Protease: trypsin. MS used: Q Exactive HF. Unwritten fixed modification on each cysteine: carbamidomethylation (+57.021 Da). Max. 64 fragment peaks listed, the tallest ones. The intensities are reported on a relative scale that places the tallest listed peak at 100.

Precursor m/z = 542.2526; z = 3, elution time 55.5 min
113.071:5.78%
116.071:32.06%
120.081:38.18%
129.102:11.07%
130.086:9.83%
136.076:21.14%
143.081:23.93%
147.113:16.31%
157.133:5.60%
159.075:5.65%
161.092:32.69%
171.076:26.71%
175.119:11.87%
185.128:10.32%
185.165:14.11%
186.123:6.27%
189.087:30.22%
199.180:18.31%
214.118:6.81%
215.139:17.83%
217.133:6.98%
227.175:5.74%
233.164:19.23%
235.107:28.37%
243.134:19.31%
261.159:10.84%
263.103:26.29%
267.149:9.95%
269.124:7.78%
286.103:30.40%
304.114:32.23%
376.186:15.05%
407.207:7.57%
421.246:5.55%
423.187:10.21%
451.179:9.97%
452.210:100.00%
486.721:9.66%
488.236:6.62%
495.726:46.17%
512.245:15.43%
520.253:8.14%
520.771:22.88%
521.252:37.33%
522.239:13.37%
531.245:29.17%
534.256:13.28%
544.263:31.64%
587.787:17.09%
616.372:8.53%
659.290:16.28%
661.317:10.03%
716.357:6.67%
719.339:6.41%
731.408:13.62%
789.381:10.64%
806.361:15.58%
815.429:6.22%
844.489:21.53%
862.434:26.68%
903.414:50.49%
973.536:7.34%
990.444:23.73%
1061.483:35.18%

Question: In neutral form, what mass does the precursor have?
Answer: Using (m/z − 1.00728) × 3, the mass is 1623.736 Da.

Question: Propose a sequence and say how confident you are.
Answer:
- STDFIASPFDHMTR (very strong, 99%)

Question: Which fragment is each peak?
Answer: imm(F) 120.081, int. IA-CO 157.133, int. AS 159.075, a2 161.092, b2-H2O 171.076, y1 175.119, int. IA 185.128, b2 189.087, int. FI-CO 233.164, int. DF-CO 235.107, int. FI 261.159, int. DF 263.103, b3-H2O 286.103, b3 304.114, int. DFI 376.186, y3 407.207, a4 423.187, b4 451.179, y7++ 452.210, y8-H2O++ 486.721, y8++ 495.726, y9-H2O++ 522.239, y9++ 531.245, y4 544.263, y10++ 587.787, y5 659.290, y11++ 661.317, y6 806.361, y7 903.414, y8 990.444, y9 1061.483

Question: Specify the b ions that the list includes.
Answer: b2, b3 and b4.